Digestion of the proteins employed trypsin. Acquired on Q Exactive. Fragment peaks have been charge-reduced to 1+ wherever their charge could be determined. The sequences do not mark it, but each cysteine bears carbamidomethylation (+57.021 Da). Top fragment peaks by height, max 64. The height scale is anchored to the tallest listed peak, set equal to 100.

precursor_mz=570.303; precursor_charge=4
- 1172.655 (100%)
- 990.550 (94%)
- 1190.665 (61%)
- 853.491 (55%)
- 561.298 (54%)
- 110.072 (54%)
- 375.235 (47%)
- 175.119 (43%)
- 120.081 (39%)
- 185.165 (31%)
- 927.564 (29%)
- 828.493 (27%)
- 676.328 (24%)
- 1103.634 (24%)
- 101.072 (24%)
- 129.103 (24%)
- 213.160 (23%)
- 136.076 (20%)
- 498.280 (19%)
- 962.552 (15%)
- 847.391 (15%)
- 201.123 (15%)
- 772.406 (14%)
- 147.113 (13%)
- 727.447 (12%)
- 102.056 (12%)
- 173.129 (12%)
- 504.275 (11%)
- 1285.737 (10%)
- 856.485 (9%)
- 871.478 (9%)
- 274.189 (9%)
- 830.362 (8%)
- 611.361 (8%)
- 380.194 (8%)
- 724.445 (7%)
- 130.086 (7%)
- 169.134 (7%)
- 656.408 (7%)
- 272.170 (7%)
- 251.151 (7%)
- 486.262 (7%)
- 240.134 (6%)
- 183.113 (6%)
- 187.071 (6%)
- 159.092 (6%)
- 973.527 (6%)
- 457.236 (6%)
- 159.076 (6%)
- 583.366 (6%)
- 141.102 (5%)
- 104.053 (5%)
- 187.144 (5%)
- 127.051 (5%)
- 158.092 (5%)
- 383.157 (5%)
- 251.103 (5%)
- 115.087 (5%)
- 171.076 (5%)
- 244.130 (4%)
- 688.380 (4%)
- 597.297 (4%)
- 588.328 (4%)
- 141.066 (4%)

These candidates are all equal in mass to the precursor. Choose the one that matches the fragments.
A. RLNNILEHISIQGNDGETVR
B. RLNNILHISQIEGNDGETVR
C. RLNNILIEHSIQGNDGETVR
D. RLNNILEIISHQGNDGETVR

The answer is RLNNILEHISIQGNDGETVR, option A. Match counts for b and y ions: 14 for A, 10 for B, 12 for C and 11 for D.

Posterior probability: 0.99
Explained peaks: {"immonium Q": 101.072, "immonium E": 102.056, "immonium H": 110.072, "y1-NH3": 158.092, "GE-CO internal": 159.076, "IS-CO internal": 173.129, "y1": 175.119, "IS-H2O internal": 183.113, "GE internal": 187.071, "IS internal": 201.123, "y4-NH3++": 244.130, "HI internal": 251.151, "y2": 274.189, "y3": 375.235, "LEH internal": 380.194, "y4-H2O": 486.262, "b4": 498.280, "y4": 504.275, "y5": 561.298, "a5": 583.366, "b5": 611.361, "y6": 676.328, "b6": 724.445, "y8-NH3": 830.362, "y8": 847.391, "b7": 853.491, "a8": 962.552, "b8-NH3": 973.527, "b8": 990.550, "b9": 1103.634, "b10-H2O": 1172.655, "b10": 1190.665, "b11-H2O": 1285.737}